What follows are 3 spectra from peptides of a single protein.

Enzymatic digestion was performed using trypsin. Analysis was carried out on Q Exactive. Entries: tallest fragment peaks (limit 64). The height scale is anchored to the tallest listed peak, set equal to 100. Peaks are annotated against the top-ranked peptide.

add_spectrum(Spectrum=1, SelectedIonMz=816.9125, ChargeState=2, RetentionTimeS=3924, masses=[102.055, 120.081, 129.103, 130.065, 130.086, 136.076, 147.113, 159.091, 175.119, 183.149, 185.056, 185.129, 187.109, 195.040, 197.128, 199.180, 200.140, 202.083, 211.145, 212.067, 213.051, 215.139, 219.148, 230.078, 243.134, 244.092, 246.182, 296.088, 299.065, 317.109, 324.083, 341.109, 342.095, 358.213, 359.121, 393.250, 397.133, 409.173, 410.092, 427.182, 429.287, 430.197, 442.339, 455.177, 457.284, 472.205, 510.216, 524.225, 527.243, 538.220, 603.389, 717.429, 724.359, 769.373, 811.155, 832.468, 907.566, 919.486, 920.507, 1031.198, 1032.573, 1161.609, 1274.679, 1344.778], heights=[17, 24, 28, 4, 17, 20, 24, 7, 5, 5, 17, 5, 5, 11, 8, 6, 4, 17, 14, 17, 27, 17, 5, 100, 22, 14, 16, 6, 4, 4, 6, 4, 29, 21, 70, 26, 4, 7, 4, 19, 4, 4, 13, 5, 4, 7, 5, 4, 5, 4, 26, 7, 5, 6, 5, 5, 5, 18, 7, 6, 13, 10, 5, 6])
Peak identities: 147.113 = y1 +K; 246.182 = y2 +V; 393.250 = y3 +F; 603.389 = y5 +PL; 717.429 = y6 +N; 832.468 = y7 +D; 919.486 = y8 +S; 1032.573 = y9 +L; 1161.609 = y10 +E; 230.078 = b2 +DN; 359.121 = b3 +E; 472.205 = b4 +L; 129.103 = y1-18; 130.086 = y1-17; 212.067 = b2-18; 213.051 = b2-17; 341.109 = b3-18; 342.095 = b3-17; 455.177 = b4-17; 202.083 = a2; 183.149 = int PL-28; 211.145 = int PL; 215.139 = int EL-28; 243.134 = int EL; 244.092 = int NE; 317.109 = int SDN; 358.213 = int PLF; 430.197 = int LSDN; 457.284 = int PLFV; 102.055 = immonium E; 120.081 = immonium F
Best hit: DNELELSDNPLFVK, secure

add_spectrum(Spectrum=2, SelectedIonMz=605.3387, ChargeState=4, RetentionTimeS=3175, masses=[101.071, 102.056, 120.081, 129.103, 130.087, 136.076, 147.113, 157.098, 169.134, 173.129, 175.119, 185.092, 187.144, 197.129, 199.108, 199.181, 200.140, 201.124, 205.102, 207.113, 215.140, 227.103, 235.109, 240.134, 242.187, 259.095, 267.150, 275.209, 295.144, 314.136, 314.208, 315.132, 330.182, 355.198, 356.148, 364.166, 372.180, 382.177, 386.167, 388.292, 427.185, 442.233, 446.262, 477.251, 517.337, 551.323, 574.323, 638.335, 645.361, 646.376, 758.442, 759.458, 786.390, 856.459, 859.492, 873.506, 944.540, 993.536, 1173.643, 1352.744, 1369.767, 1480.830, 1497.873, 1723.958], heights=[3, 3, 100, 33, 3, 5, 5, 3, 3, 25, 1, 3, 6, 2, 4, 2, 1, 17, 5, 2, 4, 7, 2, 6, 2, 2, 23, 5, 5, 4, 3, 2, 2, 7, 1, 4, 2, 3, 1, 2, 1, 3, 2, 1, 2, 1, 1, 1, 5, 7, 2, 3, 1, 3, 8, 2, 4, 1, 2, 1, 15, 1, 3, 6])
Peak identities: 147.113 = y1 +K; 275.209 = y2 +K; 388.292 = y3 +I; 517.337 = y4 +E; 646.376 = y5 +E; 759.458 = y6 +I; 873.506 = y7 +N; 944.540 = y8 +A; 1173.643 = y10 +TQ; 1369.767 = y12 +PV; 1497.873 = y13 +K; 1723.958 = y15 +PE; 295.144 = b2 +FF; 382.177 = b3 +S; 129.103 = y1-18; 130.087 = y1-17; 1352.744 = y12-17; 1480.830 = y13-17; 364.166 = b3-18; 477.251 = b4-18; 267.150 = a2; 157.098 = int SP-28; 169.134 = int PV-28; 173.129 = int SL-28; 185.092 = int SP; 197.129 = int PV; 199.108 = int PE-28; 201.124 = int SL; 207.113 = int FS-28; 227.103 = int PE; 235.109 = int FS; 242.187 = int IK; 259.095 = int EE; 314.136 = int SPE; 314.208 = int SLI; 355.198 = int PEK; 442.233 = int SPEK; 551.323 = int PEKPV; 101.071 = immonium Q; 102.056 = immonium E; 120.081 = immonium F
Best hit: FFSLISPEKPVTQANIEEIKK, secure

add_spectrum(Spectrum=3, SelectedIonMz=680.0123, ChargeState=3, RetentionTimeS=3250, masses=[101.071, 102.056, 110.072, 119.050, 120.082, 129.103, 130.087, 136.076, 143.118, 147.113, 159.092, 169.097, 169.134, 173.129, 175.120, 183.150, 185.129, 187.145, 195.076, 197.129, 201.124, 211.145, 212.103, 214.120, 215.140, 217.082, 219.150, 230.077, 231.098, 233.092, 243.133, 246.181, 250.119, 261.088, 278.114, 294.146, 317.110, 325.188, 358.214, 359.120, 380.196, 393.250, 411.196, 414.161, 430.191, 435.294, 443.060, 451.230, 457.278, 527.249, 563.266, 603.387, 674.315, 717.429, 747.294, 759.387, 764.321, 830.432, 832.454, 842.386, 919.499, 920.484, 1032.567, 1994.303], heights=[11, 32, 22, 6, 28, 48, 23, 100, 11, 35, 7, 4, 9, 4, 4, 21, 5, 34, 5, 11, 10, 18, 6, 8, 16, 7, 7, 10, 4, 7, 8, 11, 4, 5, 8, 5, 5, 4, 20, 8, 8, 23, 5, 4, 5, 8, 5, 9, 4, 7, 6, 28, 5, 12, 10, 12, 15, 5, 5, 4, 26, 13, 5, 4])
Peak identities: 147.113 = y1 +K; 246.181 = y2 +V; 393.250 = y3 +F; 197.129 = y3^2; 603.387 = y5 +PL; 717.429 = y6 +N; 832.454 = y7 +D; 919.499 = y8 +S; 1032.567 = y9 +L; 278.114 = b2 +YN; 764.321 = b6; 129.103 = y1-18; 130.087 = y1-17; 261.088 = b2-17; 747.294 = b6-17; 250.119 = a2; 173.129 = int LS-28; 183.150 = int PL-28; 201.124 = int LS; 211.145 = int PL; 212.103 = int NP; 215.140 = int EL-28; 230.077 = int DN; 243.133 = int EL; 317.110 = int SDN; 325.188 = int NPL; 358.214 = int PLF; 359.120 = int DNE; 414.161 = int SDNP; 430.191 = int LSDN; 457.278 = int PLFV; 102.056 = immonium E; 120.082 = immonium F; 136.076 = immonium Y
Best hit: YNKDNELELSDNPLFVK, secure

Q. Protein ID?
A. Diguanylate cyclase (GGDEF) domain protein (FUT82_10850, A0A0B7GT23, Treponema phagedenis).

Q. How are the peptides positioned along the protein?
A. FFSLISPEKPVTQANIEEIKK (50-70), YNKDNELELSDNPLFVK (102-118), DNELELSDNPLFVK (105-118).

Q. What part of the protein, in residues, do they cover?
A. 38 of 452 residues covered (8%).